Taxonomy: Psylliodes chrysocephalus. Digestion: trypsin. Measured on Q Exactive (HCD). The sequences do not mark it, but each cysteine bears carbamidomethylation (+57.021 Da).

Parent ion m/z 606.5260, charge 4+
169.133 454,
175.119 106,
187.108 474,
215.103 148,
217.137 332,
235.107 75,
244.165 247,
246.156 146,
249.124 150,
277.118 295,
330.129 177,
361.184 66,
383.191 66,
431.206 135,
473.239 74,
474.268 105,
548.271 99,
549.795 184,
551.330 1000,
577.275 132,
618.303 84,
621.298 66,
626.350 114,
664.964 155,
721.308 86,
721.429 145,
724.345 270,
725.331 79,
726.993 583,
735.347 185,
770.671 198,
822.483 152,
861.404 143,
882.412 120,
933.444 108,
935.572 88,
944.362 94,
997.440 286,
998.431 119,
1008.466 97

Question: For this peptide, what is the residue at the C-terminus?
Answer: Arginine, R.

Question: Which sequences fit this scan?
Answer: LMWNDRPCDVQFHFICER (prob. 0.99)

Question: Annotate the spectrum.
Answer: 175.119: y1; 217.137: a2; 577.275: y4; 618.303: y9^2; 664.964: y15^3; 724.345: y5; 726.993: y16^3; 770.671: y17^3; 861.404: y6; 882.412: y13^2; 1008.466: y7

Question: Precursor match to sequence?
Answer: The expected m/z is 606.5265, making the error -0.8 ppm.

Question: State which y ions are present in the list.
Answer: y1, y4, y5, y6, y7, y9, y13, y15, y16 and y17.